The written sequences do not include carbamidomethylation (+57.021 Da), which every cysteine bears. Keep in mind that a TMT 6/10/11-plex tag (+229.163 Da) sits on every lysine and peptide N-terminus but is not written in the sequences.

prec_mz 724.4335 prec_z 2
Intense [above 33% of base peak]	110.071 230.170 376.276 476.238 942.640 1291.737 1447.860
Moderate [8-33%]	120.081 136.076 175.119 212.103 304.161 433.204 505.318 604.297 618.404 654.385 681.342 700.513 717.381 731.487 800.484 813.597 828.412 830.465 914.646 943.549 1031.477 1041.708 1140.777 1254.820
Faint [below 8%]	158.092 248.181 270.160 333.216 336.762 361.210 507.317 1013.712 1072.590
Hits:
- MDQLLLEK (99%)
Precursor mass error: +0.2 ppm
Explained intensity: 51%
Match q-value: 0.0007
Protein: Golgin subfamily B member 1 (GOLGB1, Q14789)
Protein's organism: Homo sapiens
Marked peaks: 230.17: whole tag, 333.22: a1, 361.21: b1, 376.28: y1, 476.24: b2, 505.32: y2, 604.30: b3, 618.40: y3, 717.38: b4, 731.49: y4, 830.47: b5, 943.55: b6, 1072.59: b7, 1447.86: prec

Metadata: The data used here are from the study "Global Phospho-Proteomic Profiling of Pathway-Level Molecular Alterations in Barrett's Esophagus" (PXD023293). Sample species: Homo sapiens. Sample details: material: esophageal biopsy; multiplexed: Barrett's esophagus, paired adjacent normal and non-Barrett's control biopsies. Digestion enzyme: trypsin. The mass spectrometer used for acquisition was Q Exactive HF-X. Where isotope peaks gave a fragment's charge, it was converted to its singly charged m/z.